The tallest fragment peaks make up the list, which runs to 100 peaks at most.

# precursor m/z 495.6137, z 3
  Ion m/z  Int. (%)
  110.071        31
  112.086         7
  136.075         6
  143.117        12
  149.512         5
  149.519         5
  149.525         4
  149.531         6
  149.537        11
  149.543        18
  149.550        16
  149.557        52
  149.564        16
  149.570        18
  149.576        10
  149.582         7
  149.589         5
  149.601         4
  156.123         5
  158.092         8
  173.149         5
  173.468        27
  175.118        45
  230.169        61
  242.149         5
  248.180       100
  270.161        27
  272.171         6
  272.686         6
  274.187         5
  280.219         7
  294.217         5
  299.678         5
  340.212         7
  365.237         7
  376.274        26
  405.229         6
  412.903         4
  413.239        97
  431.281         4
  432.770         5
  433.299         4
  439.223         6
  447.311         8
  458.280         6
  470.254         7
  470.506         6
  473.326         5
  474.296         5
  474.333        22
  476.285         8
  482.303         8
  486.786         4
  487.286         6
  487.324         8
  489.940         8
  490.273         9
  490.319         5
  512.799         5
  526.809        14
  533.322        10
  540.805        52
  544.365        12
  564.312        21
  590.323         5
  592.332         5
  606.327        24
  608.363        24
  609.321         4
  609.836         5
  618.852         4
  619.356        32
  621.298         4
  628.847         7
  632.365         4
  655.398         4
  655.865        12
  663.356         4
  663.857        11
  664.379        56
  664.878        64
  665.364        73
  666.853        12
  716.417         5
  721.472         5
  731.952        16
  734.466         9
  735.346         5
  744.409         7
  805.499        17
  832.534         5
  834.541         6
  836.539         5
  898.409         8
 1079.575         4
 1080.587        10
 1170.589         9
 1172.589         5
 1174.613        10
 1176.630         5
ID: (+229.16)-K(+229.16)YNSEMVR (confidence 90%)
Mass error: -2.0 ppm; Matched intensity: 20%; Bond coverage: 7 of 7; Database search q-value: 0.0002; Source protein: RNA polymerase-like protein (CTHT_0045980, G0S9I2); Position in protein: 562-569; Protein's organism: Chaetomium thermophilum; Precursor neutral mass: 1483.819 Da
Fragment assignments: 175.118 y1+; 274.187 y2+; 405.229 y3+; 621.298 y5+; 735.346 y6+; 898.409 y7+; 294.217 b1++; 432.770 b3++; 476.285 b4++; 540.805 b5++; 606.327 b6++; 655.865 b7++; 158.092 y1-NH3+; 836.539 a3+; 489.940 parent-NH3+++; 112.086 R-NH3 immonium; 136.075 Y immonium; 230.169 cleaved tag; 490.273 parent-NH3+++ M+1

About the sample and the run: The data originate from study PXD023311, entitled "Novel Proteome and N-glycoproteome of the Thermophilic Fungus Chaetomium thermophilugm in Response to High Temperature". Sample: Thermochaetoides thermophila. Mycelium ground in liquid nitrogen, phenol extraction, trypsin digestion, TMT-10plex labelling, high-pH reversed-phase fractionation; HILIC glycopeptide enrichment with PNGase F deglycosylation; nanoLC-MS/MS data-dependent acquisition on Orbitrap. Sample conditions: strain: CGMCC 3.17990; material: mycelium; medium: CCM medium; time: 3 days growth; temperature: 30, 50 and 55 °C mixed in one TMT set; fraction: 14. Digestion enzyme: trypsin. Mass spectrometer Q Exactive Plus, fragmentation HCD.